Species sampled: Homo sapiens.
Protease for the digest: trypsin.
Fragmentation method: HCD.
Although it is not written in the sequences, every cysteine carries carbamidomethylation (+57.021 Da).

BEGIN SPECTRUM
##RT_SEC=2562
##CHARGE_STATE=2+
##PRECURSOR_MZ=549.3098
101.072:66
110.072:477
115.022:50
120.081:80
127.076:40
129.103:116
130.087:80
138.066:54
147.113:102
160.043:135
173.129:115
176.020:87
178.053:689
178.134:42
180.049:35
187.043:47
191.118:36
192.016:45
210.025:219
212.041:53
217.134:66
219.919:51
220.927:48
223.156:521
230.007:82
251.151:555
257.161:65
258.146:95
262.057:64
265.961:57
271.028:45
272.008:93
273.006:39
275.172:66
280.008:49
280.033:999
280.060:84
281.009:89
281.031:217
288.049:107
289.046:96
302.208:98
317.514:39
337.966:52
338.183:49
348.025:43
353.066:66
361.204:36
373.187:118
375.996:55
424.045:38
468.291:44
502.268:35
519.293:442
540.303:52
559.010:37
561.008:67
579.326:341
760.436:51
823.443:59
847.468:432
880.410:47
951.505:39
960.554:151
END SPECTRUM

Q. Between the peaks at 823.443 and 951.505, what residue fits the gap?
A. Here the gap is 128.062, a match for glutamine (Q) with its residue mass of 128.059.

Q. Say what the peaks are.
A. imm. Q = 101.072; imm. H = 110.072; imm. F = 120.081; y_1-H2O = 129.103; y_1-NH3 = 130.087; y_1 = 147.113; b_4-H2O(2+) = 217.134; a_2 = 223.156; b_2 = 251.151; y_2-H2O = 257.161; y_2-NH3 = 258.146; y_2 = 275.172; b_3 = 338.183; int(QPF) = 373.187; y_4-NH3 = 502.268; y_4 = 519.293; parent-H2O(2+) = 540.303; b_5 = 579.326; y_6 = 760.436; b_7 = 823.443; y_7 = 847.468; b_8 = 951.505; y_8 = 960.554

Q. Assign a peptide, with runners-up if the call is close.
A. HLSLQPFQK
Estimated probability: 99%